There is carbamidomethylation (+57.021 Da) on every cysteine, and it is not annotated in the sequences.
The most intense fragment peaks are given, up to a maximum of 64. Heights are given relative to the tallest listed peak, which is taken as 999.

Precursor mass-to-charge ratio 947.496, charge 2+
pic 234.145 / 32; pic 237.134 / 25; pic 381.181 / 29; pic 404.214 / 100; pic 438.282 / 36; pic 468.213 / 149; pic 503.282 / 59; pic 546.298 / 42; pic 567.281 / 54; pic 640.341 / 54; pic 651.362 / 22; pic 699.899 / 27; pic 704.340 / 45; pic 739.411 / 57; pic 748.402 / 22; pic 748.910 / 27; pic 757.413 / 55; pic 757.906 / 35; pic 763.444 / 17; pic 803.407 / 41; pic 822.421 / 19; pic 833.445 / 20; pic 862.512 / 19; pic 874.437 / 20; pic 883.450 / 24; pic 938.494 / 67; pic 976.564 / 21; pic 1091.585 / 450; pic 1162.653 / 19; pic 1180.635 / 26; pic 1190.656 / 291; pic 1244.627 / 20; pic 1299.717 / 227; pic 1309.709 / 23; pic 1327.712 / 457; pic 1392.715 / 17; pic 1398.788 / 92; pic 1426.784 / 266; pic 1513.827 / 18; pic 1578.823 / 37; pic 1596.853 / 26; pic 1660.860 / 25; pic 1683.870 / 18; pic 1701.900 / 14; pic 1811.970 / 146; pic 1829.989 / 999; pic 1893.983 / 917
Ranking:
1. APIRPDLVNDVHVSM(ox)SK - almost certain, 99%
Modified residues: oxidation on M15; Formula: C81H136N24O26S; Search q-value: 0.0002; Observed mass: 1892.977 Da
Peak labels:
234.145  y2
381.181  y3
468.213  y4
567.281  y5
704.340  y6
803.407  y7
1244.627  y11
438.282  b4
763.444  b7
862.512  b8
976.564  b9
1091.585  b10
546.298  b10^2
1190.656  b11
1327.712  b12
1426.784  b13
1513.827  b14
757.413  b14^2
1660.860  b15
874.437  b16^2
404.214  y4-CH4SO
503.282  y5-CH4SO
640.341  y6-CH4SO
739.411  y7-CH4SO
1180.635  y11-CH4SO
1392.715  y13-CH4SO
1309.709  b12-H2O
748.402  b14-H2O^2
748.910  b14-NH3^2
1596.853  b15-CH4SO
822.421  b15-NH3^2
1162.653  a11
1299.717  a12
1398.788  a13
938.494  prec-H2O^2
1893.983  prec
237.134  internal VH

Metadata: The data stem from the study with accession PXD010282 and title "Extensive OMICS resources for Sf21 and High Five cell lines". Organisms in this study: Spodoptera frugiperda and Trichoplusia ni. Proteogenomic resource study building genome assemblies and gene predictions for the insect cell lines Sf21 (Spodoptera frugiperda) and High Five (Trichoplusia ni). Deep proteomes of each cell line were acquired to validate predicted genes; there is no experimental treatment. Experimental condition: strain: High Five; material: cells; extract: tryptic peptides, high pH reversed-phase prefractionated; method: MaxQuant Andromeda peak list, HCD FTMS. Proteins were subjected to digestion with trypsin. Fragment peaks have been charge-reduced to 1+ wherever their charge could be determined.